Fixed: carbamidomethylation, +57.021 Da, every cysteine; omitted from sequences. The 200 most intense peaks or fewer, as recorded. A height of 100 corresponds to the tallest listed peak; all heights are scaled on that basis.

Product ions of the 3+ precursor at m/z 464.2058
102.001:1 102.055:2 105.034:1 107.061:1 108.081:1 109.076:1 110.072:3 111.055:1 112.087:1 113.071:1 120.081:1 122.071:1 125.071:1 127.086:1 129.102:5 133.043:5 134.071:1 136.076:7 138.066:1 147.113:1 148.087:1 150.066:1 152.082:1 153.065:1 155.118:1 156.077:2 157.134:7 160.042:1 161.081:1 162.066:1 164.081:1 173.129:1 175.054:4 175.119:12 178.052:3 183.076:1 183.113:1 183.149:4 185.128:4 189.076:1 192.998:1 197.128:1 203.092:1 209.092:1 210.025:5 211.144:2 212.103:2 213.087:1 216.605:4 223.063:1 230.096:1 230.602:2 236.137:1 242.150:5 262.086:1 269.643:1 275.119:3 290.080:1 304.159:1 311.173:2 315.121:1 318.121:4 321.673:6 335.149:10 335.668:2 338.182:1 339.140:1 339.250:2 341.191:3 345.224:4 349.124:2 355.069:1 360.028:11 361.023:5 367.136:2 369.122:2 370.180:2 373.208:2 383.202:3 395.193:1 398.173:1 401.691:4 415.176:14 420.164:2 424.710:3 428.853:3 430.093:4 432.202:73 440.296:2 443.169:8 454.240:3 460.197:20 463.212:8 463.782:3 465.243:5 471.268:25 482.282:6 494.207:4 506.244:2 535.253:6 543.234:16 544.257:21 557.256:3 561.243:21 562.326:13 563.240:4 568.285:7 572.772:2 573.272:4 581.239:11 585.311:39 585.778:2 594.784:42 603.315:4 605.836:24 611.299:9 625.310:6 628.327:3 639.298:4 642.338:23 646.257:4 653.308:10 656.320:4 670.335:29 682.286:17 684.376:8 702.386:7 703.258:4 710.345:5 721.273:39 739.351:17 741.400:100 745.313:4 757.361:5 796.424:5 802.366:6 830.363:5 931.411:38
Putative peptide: [Acetyl]-CTRPICEPCR [90%]
Chemical formula: C54H91N19O18S3
Calculated mass: 1389.5952 Da
Precursor error: +0.3 ppm
Matched intensity: 46%
Cleavages seen: 8 of 9
Neutral mass: 1389.596 Da
Residues the ladder does not order: P4-I5
Assigned peaks:
m/z 175.12: y1
m/z 335.15: y2
m/z 432.20: y3
m/z 216.61: y3^2
m/z 561.24: y4
m/z 721.27: y5
m/z 931.41: y7
m/z 544.26: y8^2
m/z 594.78: y9^2
m/z 460.20: b3
m/z 230.60: b3^2
m/z 670.34: b5
m/z 335.67: b5^2
m/z 830.36: b6
m/z 318.12: y2-NH3
m/z 415.18: y3-NH3
m/z 543.23: y4-H2O
m/z 703.26: y5-H2O
m/z 535.25: y8-H2O^2
m/z 585.78: y9-H2O^2
m/z 443.17: b3-NH3
m/z 653.31: b5-NH3
m/z 175.05: a1
m/z 642.34: a5
m/z 802.37: a6
m/z 183.15: internal PI-CO
m/z 211.14: internal PI
m/z 262.09: internal CE-CO
m/z 290.08: internal CE
m/z 102.06: imm E
m/z 112.09: imm R-NH3
m/z 133.04: imm C(cam)

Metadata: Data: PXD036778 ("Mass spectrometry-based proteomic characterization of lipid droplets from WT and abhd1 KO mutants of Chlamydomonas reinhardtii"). The sample was taken from Chlamydomonas reinhardtii. The sample: material: isolated lipid droplets; treatment: nitrogen starvation; genotype: abhd1-1 knockout. enzyme=trypsin. The instrument used was Q Exactive HF.